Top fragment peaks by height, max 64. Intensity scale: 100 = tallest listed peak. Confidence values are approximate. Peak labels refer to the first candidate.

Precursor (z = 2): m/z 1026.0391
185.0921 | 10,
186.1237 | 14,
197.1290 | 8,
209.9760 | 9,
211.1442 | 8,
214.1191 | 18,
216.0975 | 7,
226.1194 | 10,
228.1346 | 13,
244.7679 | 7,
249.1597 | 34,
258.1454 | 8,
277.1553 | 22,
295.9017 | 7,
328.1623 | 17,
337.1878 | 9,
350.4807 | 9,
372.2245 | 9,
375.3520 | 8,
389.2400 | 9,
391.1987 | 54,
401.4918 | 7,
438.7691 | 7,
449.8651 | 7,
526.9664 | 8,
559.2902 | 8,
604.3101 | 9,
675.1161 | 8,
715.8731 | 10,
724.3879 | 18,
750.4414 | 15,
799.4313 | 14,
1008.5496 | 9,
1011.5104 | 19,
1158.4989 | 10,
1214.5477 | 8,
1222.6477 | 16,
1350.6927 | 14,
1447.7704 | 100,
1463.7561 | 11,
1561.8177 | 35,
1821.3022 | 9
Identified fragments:
| m/z | ion |
|---|---|
| 186.1237 | internal NV-CO |
| 214.1191 | internal NV |
| 226.1194 | internal PQ |
| 228.1346 | internal IN |
| 249.1597 | a2 |
| 258.1454 | y2-H2O |
| 277.1553 | b2 |
| 328.1623 | internal NVN |
| 389.2400 | y3 |
| 391.1987 | b3 |
| 604.3101 | b5 |
| 715.8731 | y12-NH3 2+ |
| 724.3879 | y12 2+ |
| 750.4414 | y6 |
| 1222.6477 | y10 |
| 1447.7704 | y12 |
| 1561.8177 | y13 |
Possible sequences:
1) YINVNPQEETITFLIEK (99%)
Modifications: none | Chemical formula: C94H147N21O30 | Calculated monoisotopic mass: 2050.0623 Da | Mass error: +0.7 ppm | Share of listed intensity explained: 64% | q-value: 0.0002 | Protein match: Proteasome component ECM29 (ECM29, P38737) | Residues: 1661-1677 | Precursor neutral mass: 2050.064 Da | Stretches of unproven order: Y1-I2, P6-Q7, E8-I11, T12-L14, I15-K17

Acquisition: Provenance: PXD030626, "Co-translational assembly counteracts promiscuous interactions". Source species: Saccharomyces cerevisiae. The proteins underwent trypsin digestion. Data acquired on Orbitrap Fusion Lumos. These are deconvoluted peaks, so an ion of higher charge, the precursor included, can appear at its 1+ m/z.